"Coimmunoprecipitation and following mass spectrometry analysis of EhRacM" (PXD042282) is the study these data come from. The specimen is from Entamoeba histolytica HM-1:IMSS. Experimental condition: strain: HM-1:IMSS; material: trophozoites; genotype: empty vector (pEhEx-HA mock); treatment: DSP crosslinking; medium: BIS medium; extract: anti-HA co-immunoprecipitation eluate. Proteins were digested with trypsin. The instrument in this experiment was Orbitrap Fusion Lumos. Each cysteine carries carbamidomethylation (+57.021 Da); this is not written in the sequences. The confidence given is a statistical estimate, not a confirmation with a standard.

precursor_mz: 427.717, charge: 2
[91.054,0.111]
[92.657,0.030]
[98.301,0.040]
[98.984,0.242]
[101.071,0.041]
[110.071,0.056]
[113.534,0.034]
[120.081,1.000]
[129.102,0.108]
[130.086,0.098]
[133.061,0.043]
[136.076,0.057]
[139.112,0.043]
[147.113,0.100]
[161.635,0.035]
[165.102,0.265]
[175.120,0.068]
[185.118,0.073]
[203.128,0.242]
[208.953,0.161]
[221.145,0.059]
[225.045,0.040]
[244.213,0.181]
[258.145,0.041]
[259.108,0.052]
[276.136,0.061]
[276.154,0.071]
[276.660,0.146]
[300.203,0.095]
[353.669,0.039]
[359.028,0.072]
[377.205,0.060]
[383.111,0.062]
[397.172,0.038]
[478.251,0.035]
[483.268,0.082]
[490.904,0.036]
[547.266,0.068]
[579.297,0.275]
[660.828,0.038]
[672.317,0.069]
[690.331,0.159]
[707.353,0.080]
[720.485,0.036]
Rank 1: FQTTTEK [confident]
PTMs: none
Chemical formula: C37H59N9O14
Calculated mass: 853.4181 Da
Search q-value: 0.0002
Fragment ions: 120.081: Imm-F, 579.297: y5, 690.331: y6-NH3, 129.102: y1-H2O, 147.113: y1, 130.086: y1-NH3, 707.353: y6, 276.154: y2, 276.136: b2, 377.205: y3, 259.108: b2-NH3, 258.145: y2-H2O, 101.071: Imm-Q, 478.251: y4